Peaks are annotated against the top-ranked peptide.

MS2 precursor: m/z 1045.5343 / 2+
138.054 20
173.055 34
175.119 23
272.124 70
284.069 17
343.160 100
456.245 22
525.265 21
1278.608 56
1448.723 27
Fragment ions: 173.06 [b1] | 175.12 [y1] | 272.12 [b2] | 343.16 [b3] | 456.25 [b4] | 525.27 [b5-H2O] | 1278.61 [y11] | 1448.72 [y13]
Putative IDs:
1. (carb)-EVALSVGIPENSIVFMADR (toss-up)
Measured neutral mass: 2089.054 Da

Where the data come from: Organism(s): Rattus norvegicus. The sample: method: nanoLC-MS/MS, data-dependent acquisition, label-free. Proteins were cut into peptides with trypsin.